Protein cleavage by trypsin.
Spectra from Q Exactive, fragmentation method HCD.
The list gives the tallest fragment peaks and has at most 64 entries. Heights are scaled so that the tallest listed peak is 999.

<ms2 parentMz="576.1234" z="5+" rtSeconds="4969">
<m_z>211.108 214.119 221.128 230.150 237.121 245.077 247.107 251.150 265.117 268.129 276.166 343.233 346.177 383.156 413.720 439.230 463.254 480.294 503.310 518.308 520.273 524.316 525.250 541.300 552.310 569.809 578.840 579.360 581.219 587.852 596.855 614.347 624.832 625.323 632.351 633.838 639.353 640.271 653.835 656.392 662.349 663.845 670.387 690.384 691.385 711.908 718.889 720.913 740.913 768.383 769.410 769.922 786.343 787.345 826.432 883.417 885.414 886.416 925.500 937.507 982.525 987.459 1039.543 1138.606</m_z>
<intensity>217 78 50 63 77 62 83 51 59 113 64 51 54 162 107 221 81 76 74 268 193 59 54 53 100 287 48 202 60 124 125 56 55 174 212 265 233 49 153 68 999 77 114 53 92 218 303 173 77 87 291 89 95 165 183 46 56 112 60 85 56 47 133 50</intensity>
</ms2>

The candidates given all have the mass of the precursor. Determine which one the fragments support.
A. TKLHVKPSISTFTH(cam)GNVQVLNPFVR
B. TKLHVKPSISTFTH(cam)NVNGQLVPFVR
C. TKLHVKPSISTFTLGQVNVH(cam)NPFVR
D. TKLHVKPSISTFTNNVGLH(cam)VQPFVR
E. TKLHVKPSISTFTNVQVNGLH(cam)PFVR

Best fit: C
Looking at matched b and y ions, we get 11 for A, 10 for B, 21 for C, 10 for D and 10 for E.

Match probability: 90%
Peaks accounted for: internal VN (214.12), b2 (230.15), internal LH (251.15), b3 (343.23), y6++ (413.72), y7++ (463.25), b4 (480.29), y4 (518.31), y8++ (520.27), y9++ (569.81), b5 (579.36), b11-H2O++ (587.85), b11++ (596.86), y10-NH3++ (625.32), y5 (632.35), y10++ (633.84), y11-NH3++ (653.84), y11++ (662.35), b12++ (670.39), b13-H2O++ (711.91), y12++ (718.89), b13++ (720.91), y13++ (769.41), y6 (826.43), y7 (925.50), y8 (1039.54), y9 (1138.61)